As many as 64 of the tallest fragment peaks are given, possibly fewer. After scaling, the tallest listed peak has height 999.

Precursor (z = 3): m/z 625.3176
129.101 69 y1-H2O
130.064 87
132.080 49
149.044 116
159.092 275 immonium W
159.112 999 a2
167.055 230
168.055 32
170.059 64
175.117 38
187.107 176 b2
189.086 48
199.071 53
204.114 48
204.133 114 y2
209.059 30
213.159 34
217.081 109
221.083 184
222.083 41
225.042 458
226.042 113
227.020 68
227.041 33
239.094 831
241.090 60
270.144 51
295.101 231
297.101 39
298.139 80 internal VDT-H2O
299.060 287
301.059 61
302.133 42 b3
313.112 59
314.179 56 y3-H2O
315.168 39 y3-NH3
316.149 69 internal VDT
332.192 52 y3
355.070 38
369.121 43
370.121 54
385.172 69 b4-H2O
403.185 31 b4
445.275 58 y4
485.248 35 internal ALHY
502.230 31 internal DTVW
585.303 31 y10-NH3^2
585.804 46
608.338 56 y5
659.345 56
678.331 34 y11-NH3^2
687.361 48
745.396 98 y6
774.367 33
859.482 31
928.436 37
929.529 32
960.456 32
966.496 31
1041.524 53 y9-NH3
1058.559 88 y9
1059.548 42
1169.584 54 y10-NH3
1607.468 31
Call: SVDTVWQEALHYIQGK (confidence 99%)
PTMs: none; Chemical formula: C85H128N22O26; Monoisotopic mass: 1872.9370 Da; Backbone bonds with an ion: 9 of 15; Precursor neutral mass: 1872.931 Da

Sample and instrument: The origin of the sample is Nitrospira moscoviensis. Recorded for this sample: run type: fraction series; strain: M-1; genome: NZ_CP011801.1; material: cells; medium: NOB mineral salts medium with nitrite; setting: membrane bioreactor, steady state; extract: soluble protein fraction, high pH reversed-phase fractionated; fraction: high pH fraction 7. The proteins underwent trypsin digestion. Measurements were performed with Q Exactive as the instrument.